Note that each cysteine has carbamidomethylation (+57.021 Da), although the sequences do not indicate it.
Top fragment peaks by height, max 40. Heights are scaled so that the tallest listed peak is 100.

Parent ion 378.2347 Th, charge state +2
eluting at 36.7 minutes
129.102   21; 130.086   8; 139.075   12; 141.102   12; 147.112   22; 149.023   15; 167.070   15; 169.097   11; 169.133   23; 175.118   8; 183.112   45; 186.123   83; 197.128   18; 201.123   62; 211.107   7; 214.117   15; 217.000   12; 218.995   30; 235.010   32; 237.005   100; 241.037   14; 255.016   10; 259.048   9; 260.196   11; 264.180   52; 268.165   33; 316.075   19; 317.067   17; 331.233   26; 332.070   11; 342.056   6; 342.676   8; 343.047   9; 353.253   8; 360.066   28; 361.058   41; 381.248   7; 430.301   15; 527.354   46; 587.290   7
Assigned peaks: 147.112 y1 +K | 260.196 y2 +I | 331.233 y3 +A | 430.301 y4 +V | 527.354 y5 +P | 264.180 y5++ | 129.102 y1-H2O | 130.086 y1-NH3 | 211.107 b2-H2O | 201.123 a2 | 268.165 internal PVA | 381.248 internal PVAI
Candidate sequences:
1. EVPVAIK - 0.99
Modifications: none
Chemical formula: C35H62N8O10
Precursor error: -5.3 ppm
Explained intensity: 33%
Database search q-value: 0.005
Protein match: Ephrin type-A receptor 2 (EPHA2, P29317)
Taxon: Homo sapiens
Neutral mass: 754.455 Da
Residues the ladder does not order: E1-V2

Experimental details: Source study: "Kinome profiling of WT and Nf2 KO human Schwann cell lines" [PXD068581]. The sample analysed here came from Homo sapiens. Sample conditions: strain: hTERT ipn02.3 2lambda Schwann cell line; material: cultured Schwann cells; genotype: NF2 knockout; clone: NF2 knockout clone 3; medium: DMEM with 10% fetal bovine serum; extract: multiplexed kinase inhibitor bead (MIB) enrichment. Digestion was done with trypsin. The peptide ions were fragmented by HCD; the mass spectrometer was Q Exactive HF.